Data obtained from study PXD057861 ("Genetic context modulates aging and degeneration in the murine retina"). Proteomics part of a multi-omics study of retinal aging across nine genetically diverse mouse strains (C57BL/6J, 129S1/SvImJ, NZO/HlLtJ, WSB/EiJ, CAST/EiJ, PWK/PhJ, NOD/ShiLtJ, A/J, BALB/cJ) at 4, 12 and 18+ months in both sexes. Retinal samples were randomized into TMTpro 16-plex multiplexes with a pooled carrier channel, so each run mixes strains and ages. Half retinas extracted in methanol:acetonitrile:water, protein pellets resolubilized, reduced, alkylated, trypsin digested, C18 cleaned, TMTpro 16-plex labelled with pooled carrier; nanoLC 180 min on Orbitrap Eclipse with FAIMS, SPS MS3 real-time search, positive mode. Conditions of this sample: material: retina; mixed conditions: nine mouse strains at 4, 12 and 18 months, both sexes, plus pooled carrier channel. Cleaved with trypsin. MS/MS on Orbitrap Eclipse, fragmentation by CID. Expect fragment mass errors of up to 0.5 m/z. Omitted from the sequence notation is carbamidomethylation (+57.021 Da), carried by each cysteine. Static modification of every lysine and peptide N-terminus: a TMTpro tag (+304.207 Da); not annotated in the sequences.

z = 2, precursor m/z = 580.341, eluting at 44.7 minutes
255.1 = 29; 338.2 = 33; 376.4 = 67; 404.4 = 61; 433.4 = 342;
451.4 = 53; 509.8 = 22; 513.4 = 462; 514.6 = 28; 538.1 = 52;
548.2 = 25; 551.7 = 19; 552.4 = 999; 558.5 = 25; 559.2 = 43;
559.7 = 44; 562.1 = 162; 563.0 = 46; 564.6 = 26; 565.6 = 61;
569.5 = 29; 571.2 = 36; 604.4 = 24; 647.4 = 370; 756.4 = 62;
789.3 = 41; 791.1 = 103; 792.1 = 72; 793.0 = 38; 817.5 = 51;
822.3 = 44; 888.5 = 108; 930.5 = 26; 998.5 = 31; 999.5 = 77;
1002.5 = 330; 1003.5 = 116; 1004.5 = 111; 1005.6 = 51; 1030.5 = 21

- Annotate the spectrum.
  y5 513.4
y7 +QD 756.4
b1 +V 404.4
b3 +QD 647.4
b5 +GI 817.5
b6 +A 888.5
a1 376.4
y5 iso1 514.6

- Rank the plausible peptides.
  1. VQDGIAPR (prob. 0.95)

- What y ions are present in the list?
  y5 and y7.

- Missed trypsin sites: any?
  Count: 0.

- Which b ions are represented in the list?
  b1, b3, b5 and b6.

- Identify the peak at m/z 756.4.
  m/z 756.4: y7, the last 7 residues (QDGIAPR), charge 1+.